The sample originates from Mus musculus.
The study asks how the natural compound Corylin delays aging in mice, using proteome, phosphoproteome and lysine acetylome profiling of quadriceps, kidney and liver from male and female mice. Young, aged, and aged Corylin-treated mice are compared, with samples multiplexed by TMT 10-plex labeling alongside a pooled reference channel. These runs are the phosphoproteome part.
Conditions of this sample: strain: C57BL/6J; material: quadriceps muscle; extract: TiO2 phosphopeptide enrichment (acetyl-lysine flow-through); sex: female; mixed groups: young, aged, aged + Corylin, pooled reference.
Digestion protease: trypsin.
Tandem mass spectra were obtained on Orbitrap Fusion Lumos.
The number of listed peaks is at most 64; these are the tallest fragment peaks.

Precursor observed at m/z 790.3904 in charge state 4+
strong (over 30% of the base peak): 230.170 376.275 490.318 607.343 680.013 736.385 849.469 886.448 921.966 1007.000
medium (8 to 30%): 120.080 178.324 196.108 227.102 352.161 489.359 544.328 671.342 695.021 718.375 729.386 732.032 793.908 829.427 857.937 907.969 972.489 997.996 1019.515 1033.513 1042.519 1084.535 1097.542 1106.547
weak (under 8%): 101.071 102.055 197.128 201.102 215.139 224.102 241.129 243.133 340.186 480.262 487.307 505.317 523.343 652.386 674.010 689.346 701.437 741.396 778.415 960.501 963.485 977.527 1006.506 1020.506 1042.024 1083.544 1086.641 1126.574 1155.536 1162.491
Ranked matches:
1. [TMT6plex]-ELEEISERLEEAGGATS[Phospho]AQVEMNK[TMT6plex], probability 75%
2. [TMT6plex]-ELEEISERLEEAGGAT[Phospho]SAQVEMNK[TMT6plex], probability 25%
Protein: Myosin-8 (Myh8, P13542); Species: Mus musculus; Observed mass: 3157.532 Da
Peaks accounted for (best match): 921.97 b15^2, 886.45 b14^2, 376.28 y1, 230.17 cleaved tag, 490.32 y2, 849.47 y5, 1007.00 b17-H3PO4^2, 793.91 b11^2, 1042.52 b18-H3PO4^2, 857.94 b13^2, 829.43 b12^2, 1106.55 b19-H3PO4^2, 729.39 b10^2, 972.49 b16^2, 1155.54 b19^2, 243.13 internal LE, 101.07 immonium Q, 215.14 internal LE-CO, 963.49 b16-H2O^2, 977.53 y6, 102.06 immonium E, 960.50 y6-NH3, 480.26 y6-H2O^2